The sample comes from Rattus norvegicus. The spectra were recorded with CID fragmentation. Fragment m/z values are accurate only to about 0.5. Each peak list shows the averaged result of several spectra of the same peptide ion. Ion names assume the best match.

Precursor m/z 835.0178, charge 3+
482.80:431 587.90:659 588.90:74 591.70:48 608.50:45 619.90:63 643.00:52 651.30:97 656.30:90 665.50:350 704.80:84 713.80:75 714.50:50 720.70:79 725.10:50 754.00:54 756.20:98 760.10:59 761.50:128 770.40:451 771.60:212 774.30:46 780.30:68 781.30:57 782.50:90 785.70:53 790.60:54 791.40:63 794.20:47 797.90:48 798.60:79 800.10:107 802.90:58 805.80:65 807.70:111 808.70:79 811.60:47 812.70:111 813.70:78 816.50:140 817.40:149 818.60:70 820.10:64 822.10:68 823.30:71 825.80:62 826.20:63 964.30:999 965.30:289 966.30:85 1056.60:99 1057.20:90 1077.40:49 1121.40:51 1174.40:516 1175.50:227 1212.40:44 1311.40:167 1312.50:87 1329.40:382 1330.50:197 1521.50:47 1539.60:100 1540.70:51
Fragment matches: 964.30 [y9] | 587.90 [y11^2] | 1174.40 [y11] | 770.40 [b13^2] | 482.80 [y9^2] | 1329.40 [b11] | 665.50 [b11^2] | 965.30 [y9 iso1] | 1175.50 [y11 iso1] | 1330.50 [b11 iso1] | 1311.40 [b11-H2O] | 761.50 [b13-H2O^2] | 1539.60 [b13] | 1056.60 [y19^2] | 656.30 [b11-H2O^2] | 1312.50 [b11-H2O iso1] | 704.80 [y19^3 or b12-H2O^2] | 713.80 [b12^2] | 780.30 [y7] | 826.20 [b7] | 1540.70 [b13 iso1] | 1077.40 [y10] | 1212.40 [b10-H2O]
Peptide: EDFPSLHEDC(cam)VPLPSGDDGEC(cam)K
Assignment confidence: probable, 90%
Monoisotopic mass: 2502.0315 Da; Bonds covered: 6 of 21; Protein match: Kininogen-1 (Kng1, P08934); Taxon: Rattus norvegicus; Order not fixed by the main ion series: E1-F3, P4-H7, E8-V11, P14-S15, G16-K22